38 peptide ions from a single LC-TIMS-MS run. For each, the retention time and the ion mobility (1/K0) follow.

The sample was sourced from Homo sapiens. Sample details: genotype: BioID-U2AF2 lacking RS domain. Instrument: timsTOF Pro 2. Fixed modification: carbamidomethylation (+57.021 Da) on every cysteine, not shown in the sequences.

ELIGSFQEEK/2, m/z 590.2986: 54.3 min, 1/K0 0.939
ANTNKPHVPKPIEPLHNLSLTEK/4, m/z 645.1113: 52.5 min, 1/K0 0.978
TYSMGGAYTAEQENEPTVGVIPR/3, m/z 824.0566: 70.1 min, 1/K0 1.058
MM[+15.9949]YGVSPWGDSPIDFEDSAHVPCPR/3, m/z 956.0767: 82.9 min, 1/K0 1.102
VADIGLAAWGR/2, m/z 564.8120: 68.5 min, 1/K0 0.909
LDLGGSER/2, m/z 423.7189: 57.2 min, 1/K0 0.794
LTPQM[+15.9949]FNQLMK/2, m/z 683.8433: 64.4 min, 1/K0 1.009
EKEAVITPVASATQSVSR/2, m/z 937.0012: 51.7 min, 1/K0 1.165
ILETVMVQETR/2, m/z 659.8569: 58.7 min, 1/K0 0.970
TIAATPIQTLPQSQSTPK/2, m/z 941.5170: 59.4 min, 1/K0 1.163
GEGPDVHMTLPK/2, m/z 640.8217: 50.7 min, 1/K0 0.968
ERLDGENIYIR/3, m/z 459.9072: 50.0 min, 1/K0 0.800
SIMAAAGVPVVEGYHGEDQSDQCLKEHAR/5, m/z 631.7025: 58.3 min, 1/K0 0.914
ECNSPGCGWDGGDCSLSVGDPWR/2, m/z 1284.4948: 75.8 min, 1/K0 1.285
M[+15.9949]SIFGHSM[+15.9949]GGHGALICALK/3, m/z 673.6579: 57.5 min, 1/K0 0.945
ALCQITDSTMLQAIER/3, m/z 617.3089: 80.6 min, 1/K0 0.898
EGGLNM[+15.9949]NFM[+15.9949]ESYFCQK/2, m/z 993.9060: 63.6 min, 1/K0 1.152
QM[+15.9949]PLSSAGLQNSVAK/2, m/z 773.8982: 48.8 min, 1/K0 1.088
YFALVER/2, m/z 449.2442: 56.6 min, 1/K0 0.840
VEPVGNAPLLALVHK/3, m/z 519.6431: 74.2 min, 1/K0 0.854
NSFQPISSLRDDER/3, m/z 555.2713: 53.1 min, 1/K0 0.832
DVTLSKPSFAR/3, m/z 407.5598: 49.4 min, 1/K0 0.789
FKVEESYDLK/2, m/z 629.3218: 49.1 min, 1/K0 0.972
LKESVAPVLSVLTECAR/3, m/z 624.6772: 77.9 min, 1/K0 0.878
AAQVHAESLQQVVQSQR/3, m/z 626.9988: 50.4 min, 1/K0 0.943
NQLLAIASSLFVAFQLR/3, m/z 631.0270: 107.5 min, 1/K0 0.967
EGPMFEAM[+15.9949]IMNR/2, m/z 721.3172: 65.8 min, 1/K0 1.001
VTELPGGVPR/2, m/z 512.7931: 56.0 min, 1/K0 0.868
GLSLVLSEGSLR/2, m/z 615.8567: 72.8 min, 1/K0 0.993
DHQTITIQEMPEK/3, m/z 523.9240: 49.3 min, 1/K0 0.821
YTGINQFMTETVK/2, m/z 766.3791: 68.6 min, 1/K0 1.053
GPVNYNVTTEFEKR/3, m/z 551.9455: 55.0 min, 1/K0 0.850
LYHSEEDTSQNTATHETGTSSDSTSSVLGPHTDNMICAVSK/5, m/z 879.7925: 57.5 min, 1/K0 1.093
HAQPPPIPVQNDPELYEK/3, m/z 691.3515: 58.4 min, 1/K0 0.876
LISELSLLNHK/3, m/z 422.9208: 64.1 min, 1/K0 0.787
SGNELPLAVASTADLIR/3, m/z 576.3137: 86.3 min, 1/K0 0.917
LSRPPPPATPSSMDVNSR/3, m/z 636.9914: 45.2 min, 1/K0 0.895
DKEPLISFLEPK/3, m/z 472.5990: 78.2 min, 1/K0 0.808